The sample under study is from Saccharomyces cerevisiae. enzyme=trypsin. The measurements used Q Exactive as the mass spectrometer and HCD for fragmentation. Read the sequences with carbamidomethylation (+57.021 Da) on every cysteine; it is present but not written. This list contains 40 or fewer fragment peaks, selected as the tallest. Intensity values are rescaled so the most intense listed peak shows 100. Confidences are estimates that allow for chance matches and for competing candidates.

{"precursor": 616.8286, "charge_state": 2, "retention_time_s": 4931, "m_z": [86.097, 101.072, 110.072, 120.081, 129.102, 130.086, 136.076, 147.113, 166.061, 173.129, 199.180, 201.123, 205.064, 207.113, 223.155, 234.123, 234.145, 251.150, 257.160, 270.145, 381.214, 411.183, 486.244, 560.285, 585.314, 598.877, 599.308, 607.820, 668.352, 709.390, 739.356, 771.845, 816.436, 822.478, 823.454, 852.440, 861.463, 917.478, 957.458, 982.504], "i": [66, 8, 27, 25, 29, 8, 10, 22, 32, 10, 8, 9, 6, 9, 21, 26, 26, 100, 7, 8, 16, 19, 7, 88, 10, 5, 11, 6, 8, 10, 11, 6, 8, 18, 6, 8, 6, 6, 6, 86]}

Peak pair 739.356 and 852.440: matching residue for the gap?
The spacing of 113.084 matches leucine or isoleucine (L/I), whose residue mass is 113.084.

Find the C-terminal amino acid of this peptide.
That is lysine (K).

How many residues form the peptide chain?
Residue count: 10.

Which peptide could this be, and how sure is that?
LHCLNTLFSK (99%)

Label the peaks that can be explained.
y1+ +K: 147.113
y2+ +S: 234.145
y3+ +F: 381.214
y6+ +NTL: 709.390
y7+ +L: 822.478
y8+ +C: 982.504
y9++ +H: 560.285
b2+ +LH: 251.150
b3+ +C: 411.183
b6+ +LNT: 739.356
b7+ +L: 852.440
y1-H2O+: 129.102
y1-NH3+: 130.086
a2+: 223.155
p-H2O++: 607.820
Imm-L/I: 86.097
Imm-H: 110.072
Imm-F: 120.081

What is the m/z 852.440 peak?
m/z 852.440 corresponds to b7+, i.e. the first 7 residues (LHCLNTL), charge 1+.

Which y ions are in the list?
y1, y2, y3, y6, y7, y8 and y9.

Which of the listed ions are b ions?
b2, b3, b6 and b7.

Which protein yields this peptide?
ATP-dependent RNA helicase DHH1 (DHH1, P39517), residues 271 to 280.